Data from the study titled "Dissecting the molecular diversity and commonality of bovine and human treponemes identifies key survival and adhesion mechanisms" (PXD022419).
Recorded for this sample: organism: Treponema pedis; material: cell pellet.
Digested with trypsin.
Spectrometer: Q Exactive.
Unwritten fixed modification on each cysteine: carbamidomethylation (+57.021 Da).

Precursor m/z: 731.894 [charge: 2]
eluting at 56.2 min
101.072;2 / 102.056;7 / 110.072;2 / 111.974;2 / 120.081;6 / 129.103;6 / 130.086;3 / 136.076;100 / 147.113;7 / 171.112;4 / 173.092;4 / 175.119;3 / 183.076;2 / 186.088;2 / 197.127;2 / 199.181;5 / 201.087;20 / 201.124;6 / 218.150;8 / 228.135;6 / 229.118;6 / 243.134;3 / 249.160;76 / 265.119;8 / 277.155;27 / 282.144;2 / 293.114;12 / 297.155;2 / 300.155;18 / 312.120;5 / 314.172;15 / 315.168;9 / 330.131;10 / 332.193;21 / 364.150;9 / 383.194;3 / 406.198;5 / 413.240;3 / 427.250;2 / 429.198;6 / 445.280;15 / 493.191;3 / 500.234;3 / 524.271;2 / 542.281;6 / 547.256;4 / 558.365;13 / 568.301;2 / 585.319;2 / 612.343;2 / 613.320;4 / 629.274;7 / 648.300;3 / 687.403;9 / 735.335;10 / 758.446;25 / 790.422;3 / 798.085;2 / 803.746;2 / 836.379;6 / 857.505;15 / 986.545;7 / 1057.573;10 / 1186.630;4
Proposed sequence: LYEAEVAELINAK 0.99
Molecular formula: C66H107N15O22; Calculated mass: 1461.7715 Da; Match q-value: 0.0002; Source protein: AMP-binding protein (TPE_0470, S6A2U2); Location: 580-592; Neutral mass: 1461.773 Da; Order taken from the database: L1-Y2
Peak assignments: 147.113 is y(1), 218.150 is y(2), 332.193 is y(3), 445.280 is y(4), 558.365 is y(5), 687.403 is y(6), 758.446 is y(7), 857.505 is y(8), 986.545 is y(9), 1186.630 is y(11), 277.155 is b(2), 406.198 is b(3), 129.103 is y(1)-H2O, 130.086 is y(1)-NH3, 201.124 is y(2)-NH3, 315.168 is y(3)-NH3, 249.160 is a(2), 171.112 is internal-VA, 173.092 is internal-EA-CO, 183.076 is internal-EA-H2O, 186.088 is internal-NA, 201.087 is internal-EA, 228.135 is internal-IN, 229.118 is internal-EV, 243.134 is internal-EL, 265.119 is internal-YE-CO, 282.144 is internal-AEV-H2O, 293.114 is internal-YE, 300.155 is internal-AEV, 312.120 is internal-EAE-H2O, 314.172 is internal-AEL, 330.131 is internal-EAE, 364.150 is internal-YEA, 413.240 is internal-VAEL, 429.198 is internal-EAEV, 493.191 is internal-YEAE, 102.056 is imm(E), 136.076 is imm(Y)